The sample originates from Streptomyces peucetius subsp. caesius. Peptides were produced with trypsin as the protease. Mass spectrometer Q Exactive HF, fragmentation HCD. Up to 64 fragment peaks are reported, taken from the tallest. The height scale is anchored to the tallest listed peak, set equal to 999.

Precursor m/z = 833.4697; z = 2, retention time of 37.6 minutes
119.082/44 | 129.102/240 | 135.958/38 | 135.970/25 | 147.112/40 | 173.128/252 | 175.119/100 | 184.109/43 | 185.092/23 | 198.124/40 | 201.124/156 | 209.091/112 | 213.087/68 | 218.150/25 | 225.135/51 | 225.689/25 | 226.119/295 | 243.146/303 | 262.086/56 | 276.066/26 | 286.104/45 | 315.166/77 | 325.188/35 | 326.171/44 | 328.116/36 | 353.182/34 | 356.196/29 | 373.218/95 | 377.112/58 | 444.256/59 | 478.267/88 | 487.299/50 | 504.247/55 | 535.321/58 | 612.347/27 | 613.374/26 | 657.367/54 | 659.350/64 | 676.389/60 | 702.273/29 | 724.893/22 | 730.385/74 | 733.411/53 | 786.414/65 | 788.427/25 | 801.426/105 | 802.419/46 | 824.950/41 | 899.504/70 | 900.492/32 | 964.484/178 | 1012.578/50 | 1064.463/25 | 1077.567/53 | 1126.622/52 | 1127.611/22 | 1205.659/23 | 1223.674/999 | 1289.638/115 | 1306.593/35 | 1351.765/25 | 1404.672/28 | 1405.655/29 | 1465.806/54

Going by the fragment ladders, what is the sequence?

Precursor (2+) at m/z 833.4697: neutral mass 1664.925 Da.

y series read C-terminus first; origin at water plus a proton (19.018):
y1 175.119: +156.101 = R
y3 373.218: +198.099 = a gap that could be P + T
y4 444.256: +71.038 = A
y6 657.367: +213.111 = a gap that could be G + R, or N + V
y7 786.414: +129.047 = E
y8 899.504: +113.090 = L/I
y9 1012.578: +113.074 = L/I
y10 1126.622: +114.044 = N
y11 1223.674: +97.052 = P
y12 1351.765: +128.091 = K
y13 1465.806: +114.041 = N
Subtract the last y ion from the whole peptide (MH+): 200.13 = a gap that could be L/I + S, or T + V

b-ion series, N-terminus onward, starting at 1.007 (a proton):
b2 201.124: +200.117 = a gap that could be L/I + S, or T + V
b3 315.166: +114.042 = N

Putting the steps together: <200.117>NKPNLLE<213.111>A<198.099>R. This is not a full sequence. I and L are not distinguished.

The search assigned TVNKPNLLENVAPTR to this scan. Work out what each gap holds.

The gap of 200.117 is TV, calculated 200.116.
The gap of 213.111 is NV, calculated 213.111.
The gap of 198.099 is PT, calculated 198.100.
The peptide's calculated mass is 1664.921 Da.

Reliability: firm, 99%
Peak labels: a2+ = 173.128; y1+ = 175.119; b2+ = 201.124; int. NK = 243.146; b3+ = 315.166; int. PNL = 325.188; y3-NH3+ = 356.196; y3+ = 373.218; y4+ = 444.256; y11++ = 612.347; y6+ = 657.367; y12++ = 676.389; y13-NH3++ = 724.893; y13++ = 733.411; y7+ = 786.414; precursor-NH3++ = 824.950; y8+ = 899.504; y9+ = 1012.578; y10+ = 1126.622; b11-NH3+ = 1205.659; y11+ = 1223.674; y12+ = 1351.765; y13+ = 1465.806
Another precursor seems to contribute: TC[+57.0215]DPDIYAAGDVAAAR (2+), giving b2+ = 262.086; b3+ = 377.112; y5+ = 487.299; y7+ = 659.350; b6+ = 702.273; y8+ = 730.385; y9+ = 801.426; y10+ = 964.484; y11+ = 1077.567; y14+ = 1404.672